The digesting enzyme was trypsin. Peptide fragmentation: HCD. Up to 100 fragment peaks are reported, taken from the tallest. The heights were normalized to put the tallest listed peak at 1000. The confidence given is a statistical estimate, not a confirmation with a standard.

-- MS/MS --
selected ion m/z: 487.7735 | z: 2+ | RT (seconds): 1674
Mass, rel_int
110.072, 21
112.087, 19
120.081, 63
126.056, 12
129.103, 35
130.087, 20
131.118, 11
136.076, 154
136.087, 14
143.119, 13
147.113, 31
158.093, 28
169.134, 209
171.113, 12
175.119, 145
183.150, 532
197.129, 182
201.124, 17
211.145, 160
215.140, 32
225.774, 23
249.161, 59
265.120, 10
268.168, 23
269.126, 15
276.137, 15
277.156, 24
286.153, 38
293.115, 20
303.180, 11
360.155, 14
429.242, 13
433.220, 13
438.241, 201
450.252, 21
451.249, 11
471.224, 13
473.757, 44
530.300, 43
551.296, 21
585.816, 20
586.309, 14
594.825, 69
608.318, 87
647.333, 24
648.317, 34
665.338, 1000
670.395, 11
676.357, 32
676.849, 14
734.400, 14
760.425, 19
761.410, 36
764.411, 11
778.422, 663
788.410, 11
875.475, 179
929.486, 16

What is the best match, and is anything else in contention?
VPLGGTFQR
Match confidence: 0.99

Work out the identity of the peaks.
112.087  imm R-17
120.081  imm F
143.119  int. LG-28
158.093  y1-17
169.134  a2
171.113  int. LG
175.119  y1
183.150  int. PL-28
197.129  b2
211.145  int. PL
268.168  int. PLG
276.137  int. FQ
286.153  y2-17
303.180  y2
433.220  y3-17
438.241  y8(2+)
450.252  y3
551.296  y4
608.318  y5
647.333  y6-18
648.317  y6-17
665.338  y6
778.422  y7
875.475  y8